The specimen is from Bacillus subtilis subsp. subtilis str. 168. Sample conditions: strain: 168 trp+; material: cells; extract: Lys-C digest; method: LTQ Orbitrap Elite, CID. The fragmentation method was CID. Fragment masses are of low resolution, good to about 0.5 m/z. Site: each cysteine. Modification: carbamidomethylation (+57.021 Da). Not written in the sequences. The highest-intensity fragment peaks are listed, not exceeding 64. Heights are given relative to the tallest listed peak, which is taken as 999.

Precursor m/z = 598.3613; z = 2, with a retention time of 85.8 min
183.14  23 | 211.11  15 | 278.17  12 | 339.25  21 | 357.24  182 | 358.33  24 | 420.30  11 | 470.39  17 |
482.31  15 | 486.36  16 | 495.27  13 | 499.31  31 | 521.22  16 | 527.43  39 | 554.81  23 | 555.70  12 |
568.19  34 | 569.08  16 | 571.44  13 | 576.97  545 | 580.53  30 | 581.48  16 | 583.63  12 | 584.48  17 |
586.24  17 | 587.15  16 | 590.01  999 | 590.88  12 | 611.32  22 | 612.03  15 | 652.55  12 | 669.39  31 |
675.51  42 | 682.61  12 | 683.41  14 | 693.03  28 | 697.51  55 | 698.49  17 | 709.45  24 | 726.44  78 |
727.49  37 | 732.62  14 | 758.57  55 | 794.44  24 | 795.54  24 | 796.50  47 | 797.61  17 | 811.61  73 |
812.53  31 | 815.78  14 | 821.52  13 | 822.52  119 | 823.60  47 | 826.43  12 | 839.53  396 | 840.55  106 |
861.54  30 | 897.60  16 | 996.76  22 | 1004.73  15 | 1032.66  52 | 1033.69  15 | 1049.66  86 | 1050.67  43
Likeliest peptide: (carb)-RVAEGLGLPIK 85%; alternatively none of these 15%
Error: -0.3 ppm
Share of listed intensity explained: 39%
Cleavages seen: 6 of 10
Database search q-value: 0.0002
Protein's organism: Bacillus subtilis
Order not fixed by the main ion series: V2-E4, G5-L6, P9-I10
Fragment annotation: 357.24 [y3], 527.43 [y5], 697.51 [y7], 996.76 [y10], 499.31 [b4], 669.39 [b6], 726.44 [b7], 839.53 [b8], 1049.66 [b10], 339.25 [y3-18], 709.45 [b7-17], 822.52 [b8-17], 1032.66 [b10-17], 811.61 [a8], 358.33 [y3 isotope], 698.49 [y7 isotope], 727.49 [b7 isotope], 823.60 [b8-17 isotope], 840.55 [b8 isotope], 1033.69 [b10-17 isotope], 1050.67 [b10 isotope]